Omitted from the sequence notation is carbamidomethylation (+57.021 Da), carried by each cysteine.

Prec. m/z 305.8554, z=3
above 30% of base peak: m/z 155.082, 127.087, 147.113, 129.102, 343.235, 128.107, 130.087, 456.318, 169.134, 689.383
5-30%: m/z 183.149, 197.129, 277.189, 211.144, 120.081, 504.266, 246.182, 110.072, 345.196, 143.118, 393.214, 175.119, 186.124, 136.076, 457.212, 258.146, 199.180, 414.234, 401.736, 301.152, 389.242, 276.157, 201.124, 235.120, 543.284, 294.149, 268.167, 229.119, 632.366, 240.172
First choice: ILGKDLEK
Estimated confidence: confident, 99%
Explained intensity: 33%; Backbone bonds with an ion: 7 of 7; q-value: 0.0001; Observed mass: 914.544 Da; Order taken from the database: none
Fragment ions:
129.102 → y1-H2O
130.087 → y1-NH3
147.113 → y1
199.180 → a2
258.146 → y2-H2O
276.157 → y2
301.152 → GKD internal
345.196 → y6^2+
389.242 → y3
401.736 → y7^2+
414.234 → LGKD internal
504.266 → y4
632.366 → y5
689.383 → y6

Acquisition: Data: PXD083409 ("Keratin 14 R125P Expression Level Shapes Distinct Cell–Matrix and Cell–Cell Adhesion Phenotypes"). The sample material stems from Homo sapiens. Cells grown 72 h, crosslinked with DTBP, lysed in RIPA, cell bodies washed off, adhesion complexes scraped, acetone-precipitated, in-gel trypsin digested; nanoLC-MS/MS (UltiMate 3000, Q Exactive HF, 60 min gradient), Mascot/Scaffold spectral counting. The sample: material: integrin adhesion complexes from keratinocytes; time: 72 h culture; extract: DTBP-crosslinked integrin adhesion complex isolation, in-gel trypsin digestion. enzyme=trypsin. Run on Q Exactive HF.